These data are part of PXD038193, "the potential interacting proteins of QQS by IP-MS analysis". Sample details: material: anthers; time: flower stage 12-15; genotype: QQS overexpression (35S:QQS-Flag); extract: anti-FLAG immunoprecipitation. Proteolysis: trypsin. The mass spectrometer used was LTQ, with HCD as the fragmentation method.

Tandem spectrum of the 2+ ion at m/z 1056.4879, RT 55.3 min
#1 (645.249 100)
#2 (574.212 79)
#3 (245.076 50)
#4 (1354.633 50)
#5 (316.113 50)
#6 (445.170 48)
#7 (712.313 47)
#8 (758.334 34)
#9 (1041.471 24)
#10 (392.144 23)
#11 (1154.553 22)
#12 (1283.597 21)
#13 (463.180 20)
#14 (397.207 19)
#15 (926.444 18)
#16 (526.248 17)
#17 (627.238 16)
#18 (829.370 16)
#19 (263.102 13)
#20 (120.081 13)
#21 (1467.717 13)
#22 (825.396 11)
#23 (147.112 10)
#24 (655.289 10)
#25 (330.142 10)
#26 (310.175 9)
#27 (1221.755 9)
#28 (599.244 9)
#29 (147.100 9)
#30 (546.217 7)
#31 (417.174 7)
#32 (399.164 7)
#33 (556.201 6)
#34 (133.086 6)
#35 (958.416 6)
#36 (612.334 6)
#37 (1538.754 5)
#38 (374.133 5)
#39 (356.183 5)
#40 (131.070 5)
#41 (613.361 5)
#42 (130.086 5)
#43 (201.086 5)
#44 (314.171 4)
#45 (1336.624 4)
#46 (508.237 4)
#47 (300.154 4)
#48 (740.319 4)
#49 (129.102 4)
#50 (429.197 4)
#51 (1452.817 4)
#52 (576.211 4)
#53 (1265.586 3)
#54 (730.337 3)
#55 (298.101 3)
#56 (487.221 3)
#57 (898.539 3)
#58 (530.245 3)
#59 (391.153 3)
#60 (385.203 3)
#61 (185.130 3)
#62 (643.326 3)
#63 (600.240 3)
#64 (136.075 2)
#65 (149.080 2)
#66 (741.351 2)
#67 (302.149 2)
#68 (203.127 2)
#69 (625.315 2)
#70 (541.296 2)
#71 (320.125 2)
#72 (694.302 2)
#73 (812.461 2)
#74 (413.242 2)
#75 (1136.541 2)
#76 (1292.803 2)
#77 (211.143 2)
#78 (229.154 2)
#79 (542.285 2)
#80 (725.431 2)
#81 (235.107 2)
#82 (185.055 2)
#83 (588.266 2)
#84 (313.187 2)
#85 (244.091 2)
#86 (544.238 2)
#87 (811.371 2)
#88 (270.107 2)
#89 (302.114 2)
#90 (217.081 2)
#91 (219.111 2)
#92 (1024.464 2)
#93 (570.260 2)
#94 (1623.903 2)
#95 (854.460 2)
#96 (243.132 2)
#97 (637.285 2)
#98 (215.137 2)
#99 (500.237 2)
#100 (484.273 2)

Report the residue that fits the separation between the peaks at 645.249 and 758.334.
Between the peaks lies a gap of 113.085, matching leucine or isoleucine (L/I), for which the residue mass is 113.084.

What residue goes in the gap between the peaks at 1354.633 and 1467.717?
The distance between the peaks is 113.084, which fits the residue mass of leucine or isoleucine (L/I), 113.084.

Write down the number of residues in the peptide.
Peptide length = 19 residues.

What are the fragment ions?
120.081  imm. F
129.102  y1-H2O
130.086  y1-NH3
136.075  imm. Y
147.112  y1
185.130  AI internal
201.086  EA internal
215.137  TL internal
217.081  DT internal
219.111  AF internal
235.107  FD-CO internal
243.132  EL internal
245.076  DE internal
263.102  FD internal
298.101  DEA-H2O internal
300.154  LGE internal
302.149  a3
310.175  y2
314.171  EAI internal
316.113  DEA internal
330.142  b3
374.133  FDE-H2O internal
392.144  FDE internal
397.207  y3
417.174  a4
429.197  DEAI internal
445.170  b4
463.180  AFDE internal
508.237  y4-H2O
526.248  y4
546.217  a5
556.201  b5-H2O
574.212  b5
627.238  b6-H2O
637.285  y5-H2O
645.249  b6
655.289  y5
694.302  y6-H2O
712.313  y6
730.337  a7
740.319  b7-H2O
758.334  b7
825.396  y7
829.370  b8
926.444  y8
958.416  b9
1041.471  y9
1136.541  y10-H2O
1154.553  y10
1265.586  y11-H2O
1283.597  y11
1336.624  y12-H2O
1354.633  y12
1467.717  y13
1538.754  y14

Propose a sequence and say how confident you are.
(-17.03)-QAFDEAIAELDTLGEESYK
Confidence in the match: secure, 99%

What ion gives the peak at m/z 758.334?
Peak at m/z 758.334, assigned b7: the first 7 residues (QAFDEAI), charge 1+.

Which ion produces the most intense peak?
The peak at m/z 645.249 is assigned to b6, which represents the first 6 residues (QAFDEA), charge 1+.

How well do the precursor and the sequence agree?
Compared with the calculated m/z (1056.4864), the error amounts to +1.4 ppm.

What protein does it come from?
14-3-3-like protein GF14 phi (GRF4, P46077), residues 206 to 224; the same sequence is also encoded elsewhere (other genes: 7).